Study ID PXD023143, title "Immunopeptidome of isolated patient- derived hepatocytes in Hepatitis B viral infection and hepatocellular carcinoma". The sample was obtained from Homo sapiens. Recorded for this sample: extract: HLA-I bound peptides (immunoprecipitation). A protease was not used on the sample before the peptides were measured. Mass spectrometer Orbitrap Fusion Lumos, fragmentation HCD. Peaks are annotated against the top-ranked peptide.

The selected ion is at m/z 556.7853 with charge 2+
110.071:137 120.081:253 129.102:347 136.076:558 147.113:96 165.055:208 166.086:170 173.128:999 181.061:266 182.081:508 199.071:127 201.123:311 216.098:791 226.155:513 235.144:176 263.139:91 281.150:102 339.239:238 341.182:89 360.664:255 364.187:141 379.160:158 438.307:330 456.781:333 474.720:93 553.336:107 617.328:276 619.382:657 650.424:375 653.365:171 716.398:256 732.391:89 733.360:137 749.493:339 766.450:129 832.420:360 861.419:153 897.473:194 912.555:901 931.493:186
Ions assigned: 182.081 is y1, 281.150 is y2, 619.382 is y5, 897.473 is y7, 216.098 is b2, 379.160 is b3, 832.420 is b7, 931.493 is b8, 263.139 is y2-H2O, 716.398 is y6-H2O, 199.071 is b2-NH3, 339.239 is internal-PKI, 341.182 is internal-DPK, 438.307 is internal-PKIV, 136.076 is imm(Y)
Ranked matches:
* SQYDPKIVY: 99%
Elemental formula: C52H77N11O16 | Bonds covered: 5 of 8 | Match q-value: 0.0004 | Protein match: Chondroitin sulfate synthase 1 (CHSY1, Q86X52) | Neutral mass: 1111.556 Da | Order not shown by the fragments: S1-Q2, P5-I7